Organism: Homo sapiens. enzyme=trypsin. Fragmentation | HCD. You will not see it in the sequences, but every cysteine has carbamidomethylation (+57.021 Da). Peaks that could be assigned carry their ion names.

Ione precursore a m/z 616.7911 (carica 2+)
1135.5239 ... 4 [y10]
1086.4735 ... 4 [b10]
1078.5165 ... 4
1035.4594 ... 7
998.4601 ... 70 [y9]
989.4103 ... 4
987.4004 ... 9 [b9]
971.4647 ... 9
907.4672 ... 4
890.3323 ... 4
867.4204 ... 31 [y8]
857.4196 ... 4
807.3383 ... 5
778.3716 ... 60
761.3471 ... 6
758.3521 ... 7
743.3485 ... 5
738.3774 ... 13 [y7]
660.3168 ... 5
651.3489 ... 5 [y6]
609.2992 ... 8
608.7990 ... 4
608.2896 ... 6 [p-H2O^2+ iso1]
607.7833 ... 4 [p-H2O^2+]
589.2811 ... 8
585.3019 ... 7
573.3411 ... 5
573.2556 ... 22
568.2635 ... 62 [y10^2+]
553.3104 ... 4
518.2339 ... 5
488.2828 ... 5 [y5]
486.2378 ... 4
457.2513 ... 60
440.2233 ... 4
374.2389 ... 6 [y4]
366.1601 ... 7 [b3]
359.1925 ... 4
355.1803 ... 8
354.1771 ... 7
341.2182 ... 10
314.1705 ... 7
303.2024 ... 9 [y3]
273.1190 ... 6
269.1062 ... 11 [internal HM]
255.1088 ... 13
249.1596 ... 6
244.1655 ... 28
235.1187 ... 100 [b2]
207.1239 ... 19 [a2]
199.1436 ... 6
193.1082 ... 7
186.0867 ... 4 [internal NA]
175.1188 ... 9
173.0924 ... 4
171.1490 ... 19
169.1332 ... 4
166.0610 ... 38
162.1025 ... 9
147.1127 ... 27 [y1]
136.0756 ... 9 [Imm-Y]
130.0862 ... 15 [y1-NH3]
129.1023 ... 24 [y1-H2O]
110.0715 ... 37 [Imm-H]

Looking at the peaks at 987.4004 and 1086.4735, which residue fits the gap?
For a gap of 99.0731, the match is valine (V), with residue mass 99.0684.

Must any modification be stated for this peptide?
Modifications to report: none.

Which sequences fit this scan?
PHMESYNAGVK [99%]

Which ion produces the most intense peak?
m/z 235.1187 represents b2, namely the first 2 residues (PH), charge 1+.

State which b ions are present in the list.
b2, b3, b9 and b10.

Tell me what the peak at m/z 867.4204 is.
At m/z 867.4204: y8, corresponding to the last 8 residues (ESYNAGVK), charge 1+.